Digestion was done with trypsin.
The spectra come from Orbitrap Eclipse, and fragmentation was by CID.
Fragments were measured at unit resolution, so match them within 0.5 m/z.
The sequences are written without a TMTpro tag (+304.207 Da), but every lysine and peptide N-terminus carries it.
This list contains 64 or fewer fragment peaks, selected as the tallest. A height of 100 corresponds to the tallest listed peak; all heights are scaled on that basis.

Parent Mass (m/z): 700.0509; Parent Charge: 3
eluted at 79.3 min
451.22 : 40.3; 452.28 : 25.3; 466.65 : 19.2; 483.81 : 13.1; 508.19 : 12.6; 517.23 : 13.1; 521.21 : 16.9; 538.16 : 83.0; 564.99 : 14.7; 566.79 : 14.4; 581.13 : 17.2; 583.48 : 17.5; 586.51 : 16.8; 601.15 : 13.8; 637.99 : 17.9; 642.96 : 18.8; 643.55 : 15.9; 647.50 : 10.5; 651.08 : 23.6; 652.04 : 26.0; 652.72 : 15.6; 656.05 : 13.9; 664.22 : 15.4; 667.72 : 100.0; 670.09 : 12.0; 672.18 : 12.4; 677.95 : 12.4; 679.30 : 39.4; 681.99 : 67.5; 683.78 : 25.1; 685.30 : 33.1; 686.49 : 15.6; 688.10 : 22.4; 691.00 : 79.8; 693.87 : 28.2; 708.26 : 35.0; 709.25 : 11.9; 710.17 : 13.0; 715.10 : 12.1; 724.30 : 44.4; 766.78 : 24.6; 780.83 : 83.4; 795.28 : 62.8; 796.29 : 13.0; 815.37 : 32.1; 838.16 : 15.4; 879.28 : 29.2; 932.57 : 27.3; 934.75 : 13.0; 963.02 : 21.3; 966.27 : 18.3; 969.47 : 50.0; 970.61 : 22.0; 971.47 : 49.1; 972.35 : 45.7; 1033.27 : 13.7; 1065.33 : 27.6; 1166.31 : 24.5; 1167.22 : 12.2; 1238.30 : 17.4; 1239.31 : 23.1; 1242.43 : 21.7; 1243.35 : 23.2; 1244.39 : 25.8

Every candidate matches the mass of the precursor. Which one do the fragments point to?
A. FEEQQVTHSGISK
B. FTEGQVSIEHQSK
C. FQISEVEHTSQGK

Final answer: A, FEEQQVTHSGISK.

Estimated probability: 99%
Peak labels:
y(1)+: 451.22
y(6)++: 466.65
y(7)++: 517.23
y(2)+: 538.16
y(8)++: 566.79
b(2)+: 581.13
y(3)+: 651.08
y(4)+: 708.26
y(4)+ iso1: 709.25
b(3)+: 710.17
b(10)++: 724.30
b(11)++: 780.83
y(5)+: 795.28
y(5)+ iso1: 796.29
b(4)+: 838.16
y(6)+: 932.57
b(5)+: 966.27
y(7)+: 1033.27
b(6)+: 1065.33
b(7)+: 1166.31
b(7)+ iso1: 1167.22